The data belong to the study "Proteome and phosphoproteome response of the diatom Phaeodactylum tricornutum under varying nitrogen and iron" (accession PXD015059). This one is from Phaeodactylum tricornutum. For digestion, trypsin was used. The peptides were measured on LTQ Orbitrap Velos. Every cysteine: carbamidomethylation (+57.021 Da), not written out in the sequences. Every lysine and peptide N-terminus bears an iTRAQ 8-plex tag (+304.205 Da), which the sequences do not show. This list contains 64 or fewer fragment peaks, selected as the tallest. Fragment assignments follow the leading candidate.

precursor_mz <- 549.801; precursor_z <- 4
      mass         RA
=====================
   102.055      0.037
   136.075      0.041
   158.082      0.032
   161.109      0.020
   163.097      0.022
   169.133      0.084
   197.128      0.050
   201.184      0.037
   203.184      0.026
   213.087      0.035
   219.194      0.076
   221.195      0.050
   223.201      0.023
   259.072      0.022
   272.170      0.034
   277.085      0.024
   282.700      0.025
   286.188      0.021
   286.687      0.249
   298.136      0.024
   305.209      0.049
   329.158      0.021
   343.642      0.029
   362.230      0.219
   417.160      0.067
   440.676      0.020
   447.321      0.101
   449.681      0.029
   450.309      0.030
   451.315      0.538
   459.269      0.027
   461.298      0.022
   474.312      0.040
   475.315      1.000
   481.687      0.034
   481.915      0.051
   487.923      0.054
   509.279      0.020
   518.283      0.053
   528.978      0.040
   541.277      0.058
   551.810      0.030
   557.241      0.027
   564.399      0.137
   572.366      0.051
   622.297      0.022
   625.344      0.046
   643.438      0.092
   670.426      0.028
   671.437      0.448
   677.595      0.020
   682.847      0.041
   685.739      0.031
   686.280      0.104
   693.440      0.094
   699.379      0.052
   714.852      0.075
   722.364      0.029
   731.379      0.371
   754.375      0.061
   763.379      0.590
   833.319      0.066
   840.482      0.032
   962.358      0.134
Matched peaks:
451.315 → y1
564.399 → y2
282.700 → y2^2+
693.440 → y3
840.482 → y4
714.852 → y9^2+
763.379 → y10^2+
362.230 → b1
475.315 → b2
572.366 → b3
671.437 → b4
682.847 → y9-CH4SO^2+
731.379 → y10-CH4SO^2+
754.375 → y10-H2O^2+
447.321 → a2
643.438 → a4
169.133 → internal PV-CO
197.128 → internal PV
259.072 → internal EM[Oxidation]-H2O
277.085 → internal EM[Oxidation]
686.280 → internal PPTM[Oxidation]NE
102.055 → imm(E)
305.209 → cleaved tag
Rank 1: GIPVPPTM[Oxidation]NEM[Oxidation]EIK
Reliability: 99%
Modified residues: oxidation on M8 and oxidation on M11 | Chemical formula: C82[13C]14H162N22[15N]2O29S2 | Calculated monoisotopic mass: 2195.1791 Da | Matched intensity: 71% | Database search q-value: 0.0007 | Species: Phaeodactylum tricornutum | Order not fixed by the main ion series: P6-E10